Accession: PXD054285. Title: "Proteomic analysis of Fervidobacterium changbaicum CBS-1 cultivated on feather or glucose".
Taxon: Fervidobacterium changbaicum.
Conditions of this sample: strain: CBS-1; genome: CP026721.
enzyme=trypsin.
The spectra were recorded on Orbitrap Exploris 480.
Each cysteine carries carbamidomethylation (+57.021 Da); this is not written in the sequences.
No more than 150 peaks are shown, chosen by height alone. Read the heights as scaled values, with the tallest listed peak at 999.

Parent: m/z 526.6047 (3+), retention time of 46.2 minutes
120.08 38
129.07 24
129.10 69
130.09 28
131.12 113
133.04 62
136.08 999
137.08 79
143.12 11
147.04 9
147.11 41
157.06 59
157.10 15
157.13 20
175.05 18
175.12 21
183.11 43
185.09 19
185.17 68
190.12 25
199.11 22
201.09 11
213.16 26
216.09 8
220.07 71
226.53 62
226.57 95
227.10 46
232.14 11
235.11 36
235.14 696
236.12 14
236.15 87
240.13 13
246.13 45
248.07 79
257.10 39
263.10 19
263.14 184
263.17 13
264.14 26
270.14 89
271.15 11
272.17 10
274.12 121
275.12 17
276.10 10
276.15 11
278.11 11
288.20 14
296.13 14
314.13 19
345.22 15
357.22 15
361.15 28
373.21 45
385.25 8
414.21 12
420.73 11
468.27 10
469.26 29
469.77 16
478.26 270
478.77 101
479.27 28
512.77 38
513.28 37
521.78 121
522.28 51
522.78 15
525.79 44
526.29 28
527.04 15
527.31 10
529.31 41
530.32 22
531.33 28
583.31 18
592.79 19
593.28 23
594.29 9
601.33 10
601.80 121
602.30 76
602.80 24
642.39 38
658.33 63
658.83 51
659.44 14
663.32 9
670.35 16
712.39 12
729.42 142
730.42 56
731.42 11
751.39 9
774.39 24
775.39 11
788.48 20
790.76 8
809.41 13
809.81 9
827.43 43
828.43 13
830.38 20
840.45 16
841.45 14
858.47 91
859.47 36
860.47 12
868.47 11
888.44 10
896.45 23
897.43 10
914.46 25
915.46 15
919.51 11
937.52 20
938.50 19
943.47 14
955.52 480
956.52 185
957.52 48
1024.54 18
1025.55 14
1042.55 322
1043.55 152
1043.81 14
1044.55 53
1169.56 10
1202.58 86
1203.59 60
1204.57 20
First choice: YVICSPESLRPEK
Certainty: 0.99
Elemental formula: C69H112N18O22S
Monoisotopic mass: 1576.7919 Da
Explained intensity: 80%
Cleavages seen: 11 of 12
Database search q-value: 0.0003
Species: Fervidobacterium changbaicum
Neutral mass: 1576.792 Da
Peptide ends: one end was not made by the enzyme
Marked peaks: y1-H2O 129.10 | y1-NH3 130.09 | immonium C(cam) 133.04 | immonium Y 136.08 | immonium Y iso1 137.08 | y1 147.11 | internal-SP-CO 157.10 | internal-SP 185.09 | internal-VI-CO 185.17 | internal-PE-CO 199.11 | internal-VI 213.16 | internal-CS-CO 220.07 | internal-PE 227.10 | a2 235.14 | a2 iso1 236.15 | internal-IC-CO 246.13 | internal-CS 248.07 | b2 263.14 | b2 iso1 264.14 | internal-IC 274.12 | internal-IC iso1 275.12 | y2 276.15 | internal-SPE-H2O 296.13 | internal-SPE 314.13 | internal-ICS 361.15 | y3 373.21 | y7-H2O^2 420.73 | y8-H2O^2 469.26 | y8^2 478.26 | y8^2 iso1 478.77 | y8^2 iso2 479.27 | y9-H2O^2 512.77 | y9-H2O^2 iso1 513.28 | y9^2 521.78 | y9^2 iso1 522.28 | y9^2 iso2 522.78 | y4 529.31 | internal-PESLR 583.31 | y10-H2O^2 592.79 | y10-NH3^2 593.28 | y10^2 601.80 | y10^2 iso1 602.30 | y10^2 iso2 602.80 | y5 642.39 | y11^2 658.33 | y11^2 iso1 658.83 | y6-NH3 712.39 | y6 729.42 | y6 iso1 730.42 | y7-H2O 840.45 | y7-H2O iso1 841.45 | y7 858.47 | y7 iso1 859.47 | y7 iso2 860.47 | y8-H2O 937.52 | y8-NH3 938.50 | y8 955.52 | y8 iso1 956.52 | y8 iso2 957.52 | y9-H2O 1024.54 | y9 1042.55 | y9 iso1 1043.55 | y9 iso2 1044.55 | y10 1202.58 | y10 iso1 1203.59